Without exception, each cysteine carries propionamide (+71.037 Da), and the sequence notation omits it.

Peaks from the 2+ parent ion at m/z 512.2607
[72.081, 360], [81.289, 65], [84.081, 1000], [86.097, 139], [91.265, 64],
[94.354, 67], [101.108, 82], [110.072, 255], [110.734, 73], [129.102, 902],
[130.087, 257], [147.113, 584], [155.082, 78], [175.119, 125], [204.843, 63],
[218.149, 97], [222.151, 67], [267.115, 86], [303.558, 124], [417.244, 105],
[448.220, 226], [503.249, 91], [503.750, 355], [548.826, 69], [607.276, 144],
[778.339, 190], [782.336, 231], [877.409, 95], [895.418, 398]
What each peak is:
  72.081 imm. V
  84.081 imm. K-NH3
  86.097 imm. L/I
  101.108 a(1)
  129.102 y(1)-H2O
  130.087 y(1)-NH3
  147.113 y(1)
  417.244 y(4)
  503.750 precursor-NH3 2+
  607.276 b(5)
  778.339 b(7)
  782.336 y(7)
  877.409 b(8)
  895.418 y(8)
What it could be:
- KLM[+31.9898]SDNGVK, 0.90
Modifications: dioxidation on M3 | Monoisotopic mass: 1022.5066 Da | Precursor error: +0.2 ppm | Explained intensity: 76% | Bonds covered: 5 of 8 | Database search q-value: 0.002 | Measured neutral mass: 1022.507 Da | Residues the ladder does not order: M3-D5, N6-G7

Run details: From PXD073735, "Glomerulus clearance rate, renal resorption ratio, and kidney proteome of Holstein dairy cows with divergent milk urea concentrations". Source species: Bos taurus. Conditions of this sample: strain: German Holstein; material: kidney cortex and medulla; medium: total mixed ration, 15% crude protein. Protease: trypsin. Acquired on Q Exactive HF.